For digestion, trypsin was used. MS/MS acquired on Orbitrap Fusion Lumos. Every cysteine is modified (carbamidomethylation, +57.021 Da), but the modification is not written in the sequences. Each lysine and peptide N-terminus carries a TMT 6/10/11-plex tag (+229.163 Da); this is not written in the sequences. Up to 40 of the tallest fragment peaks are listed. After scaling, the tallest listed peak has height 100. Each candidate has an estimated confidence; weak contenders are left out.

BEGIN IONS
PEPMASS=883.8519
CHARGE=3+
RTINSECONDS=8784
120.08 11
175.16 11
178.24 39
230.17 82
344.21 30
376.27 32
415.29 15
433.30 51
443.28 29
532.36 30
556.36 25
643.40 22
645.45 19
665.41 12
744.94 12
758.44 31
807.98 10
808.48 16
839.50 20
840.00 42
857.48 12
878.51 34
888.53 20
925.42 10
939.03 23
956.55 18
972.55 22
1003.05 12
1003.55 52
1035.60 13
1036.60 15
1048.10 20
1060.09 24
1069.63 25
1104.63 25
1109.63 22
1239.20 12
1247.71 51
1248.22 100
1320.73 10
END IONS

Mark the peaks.
120.08 is imm F, 230.17 is tag ion, 344.21 is b1, 376.27 is y1, 415.29 is a2, 433.30 is y2, 443.28 is b2, 532.36 is y3, 556.36 is b3, 643.40 is b4, 645.45 is y4, 665.41 is b8^2, 758.44 is b10^2, 807.98 is b11^2, 808.48 is b11^2 13C, 839.50 is y11^2, 888.53 is y6, 939.03 is y13-NH3^2, 972.55 is b7, 1003.05 is b14^2, 1035.60 is y7, 1036.60 is y7 13C, 1320.73 is y10

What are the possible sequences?
NVLSLTDKGEVFNELVGK, near certain